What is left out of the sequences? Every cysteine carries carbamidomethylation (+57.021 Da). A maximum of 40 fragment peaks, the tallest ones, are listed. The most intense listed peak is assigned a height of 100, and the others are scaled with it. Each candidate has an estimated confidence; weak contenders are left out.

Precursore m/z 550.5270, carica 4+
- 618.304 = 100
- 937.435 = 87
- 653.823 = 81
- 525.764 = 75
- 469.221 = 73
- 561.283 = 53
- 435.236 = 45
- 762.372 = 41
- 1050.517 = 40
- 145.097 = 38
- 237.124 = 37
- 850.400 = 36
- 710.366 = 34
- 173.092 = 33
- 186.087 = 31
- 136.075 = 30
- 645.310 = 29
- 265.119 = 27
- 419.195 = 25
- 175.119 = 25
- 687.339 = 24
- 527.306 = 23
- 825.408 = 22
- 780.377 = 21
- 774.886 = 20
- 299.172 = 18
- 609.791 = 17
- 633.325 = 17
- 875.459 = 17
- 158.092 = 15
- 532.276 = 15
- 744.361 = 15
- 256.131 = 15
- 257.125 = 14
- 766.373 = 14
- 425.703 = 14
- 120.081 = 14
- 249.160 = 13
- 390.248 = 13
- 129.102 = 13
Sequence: TATYITELANALSYCHSKR
Confidence: 99%
Other contenders: none in contention
PTMs: only the fixed ones; Formula: C95H151N27O31S; Monoisotopic mass: 2198.0790 Da; Protein: Aurora kinase A (AURKA, O14965); Residues the ladder does not order: T1-A2, T3-I5, S17-K18
Matched peaks:
- 618.304 = 100 = y10++
- 937.435 = 87 = y7+
- 653.823 = 81 = y11++
- 525.764 = 75 = y8++
- 469.221 = 73 = y7++
- 561.283 = 53 = y9++
- 435.236 = 45 = n/a
- 762.372 = 41 = b7-H2O+
- 1050.517 = 40 = y8+
- 145.097 = 38 = a2+
- 237.124 = 37 = internal TY-CO
- 850.400 = 36 = y6+
- 710.366 = 34 = y12++
- 173.092 = 33 = b2+
- 186.087 = 31 = internal AN
- 136.075 = 30 = immonium Y
- 645.310 = 29 = y11-NH3++
- 265.119 = 27 = internal TY
- 419.195 = 25 = b4-H2O+
- 175.119 = 25 = y1+
- 687.339 = 24 = y5+
- 527.306 = 23 = y4+
- 825.408 = 22 = y14++
- 780.377 = 21 = b7+
- 774.886 = 20 = y13++
- 299.172 = 18 = internal LAN
- 609.791 = 17 = y10-NH3++
- 633.325 = 17 = b6-H2O+
- 875.459 = 17 = b8-H2O+
- 158.092 = 15 = y1-NH3+
- 532.276 = 15 = b5-H2O+
- 744.361 = 15 = n/a
- 256.131 = 15 = b3-H2O+
- 257.125 = 14 = internal ANA
- 766.373 = 14 = y13-NH3++
- 425.703 = 14 = y6++
- 120.081 = 14 = n/a
- 249.160 = 13 = n/a
- 390.248 = 13 = y3+
- 129.102 = 13 = n/a

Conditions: Organism of origin: Homo sapiens. The study asks whether N-terminal cysteine proteins are acetylated by NatA or oxidised by the oxygen-sensing enzyme ADO. Here, FLAG-tagged JunB was immunoprecipitated from ADO knockout HAP1 cells treated with control siRNA or siRNA against NAA10 or NAA20, with two biological replicates each. The JunB N-terminal acetylation status was then determined by LC-MS/MS. Conditions of this sample: strain: HAP1; material: cells; genotype: ADO knockout, transfected with JUNB-FLAG plasmid; health: chronic myelogenous leukemia derived cell line; treatment: non-targeting control siRNA; dose: 25 nM siRNA; medium: IMDM; extract: JUNB-FLAG immunoprecipitation (Flag-Trap), Arg-C digest. The instrument was Orbitrap Eclipse, and the fragmentation method was HCD.